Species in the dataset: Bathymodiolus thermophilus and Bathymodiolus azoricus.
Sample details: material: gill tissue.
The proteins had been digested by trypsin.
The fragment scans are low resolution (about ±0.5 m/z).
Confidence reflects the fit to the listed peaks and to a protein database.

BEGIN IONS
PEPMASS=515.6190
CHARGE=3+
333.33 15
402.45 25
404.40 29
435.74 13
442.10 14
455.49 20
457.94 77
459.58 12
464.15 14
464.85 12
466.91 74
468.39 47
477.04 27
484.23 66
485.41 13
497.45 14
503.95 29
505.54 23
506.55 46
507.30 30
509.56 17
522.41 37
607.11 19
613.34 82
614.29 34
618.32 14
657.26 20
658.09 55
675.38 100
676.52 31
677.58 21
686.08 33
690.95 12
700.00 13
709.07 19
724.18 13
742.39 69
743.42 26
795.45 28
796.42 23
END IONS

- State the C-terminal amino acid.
  K = lysine.

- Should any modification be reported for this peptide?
  The answer is no.

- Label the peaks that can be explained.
  333.33 [y2+] | 618.32 [y5+] | 675.38 [y6+] | 402.45 [y7++] | 466.91 [y8++] | 484.23 [b4+] | 613.34 [b5+] | 742.39 [b6+] | 435.74 [b7++] | 607.11 [b11++] | 700.00 [b12++] | 690.95 [b12-H2O++] | 485.41 [b4+ M+1] | 614.29 [b5+ M+1] | 676.52 [y6+ M+1] | 743.42 [b6+ M+1]

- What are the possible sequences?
  VIRDEEKGTIAWK
Confidence: firm

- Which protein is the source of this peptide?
  AprB (aprB, A8JZM2, Bathymodiolus thermophilus), residues 59 to 71 (not unique: other genes encoding it, 1).

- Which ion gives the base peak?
  m/z 675.38 is y6+: the last 6 residues (GTIAWK), charge 1+.

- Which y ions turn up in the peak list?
  y2, y5, y6, y7 and y8.

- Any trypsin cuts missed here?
  Total missed: 2 (after R3 and K7).